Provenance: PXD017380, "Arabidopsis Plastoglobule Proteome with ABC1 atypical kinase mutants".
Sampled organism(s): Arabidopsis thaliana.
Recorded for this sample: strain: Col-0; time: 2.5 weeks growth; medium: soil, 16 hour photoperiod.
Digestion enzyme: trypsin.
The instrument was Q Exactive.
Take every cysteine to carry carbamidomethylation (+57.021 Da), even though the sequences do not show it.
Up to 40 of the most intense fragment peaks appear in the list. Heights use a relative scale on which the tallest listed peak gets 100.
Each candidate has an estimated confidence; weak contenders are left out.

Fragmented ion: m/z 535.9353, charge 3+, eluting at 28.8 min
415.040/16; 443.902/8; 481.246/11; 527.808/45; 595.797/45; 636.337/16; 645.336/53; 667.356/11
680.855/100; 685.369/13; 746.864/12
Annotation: 481.246 [y8++], 595.797 [y10++], 636.337 [y11-H2O++], 645.336 [y11++], 667.356 [y6-H2O], 680.855 [y12++], 685.369 [y6]
Matches:
#1 NMAVTQFEPADARR (confidence 0.90)
PTMs: none; Molecular formula: C67H108N22O22S; Monoisotopic mass: 1604.7729 Da; Precursor mass error: +6.9 ppm; Explained intensity: 75%; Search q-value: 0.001; Neutral mass: 1604.784 Da; Order taken from the database: N1-M2, T5-Q6, F7-E8, P9-R14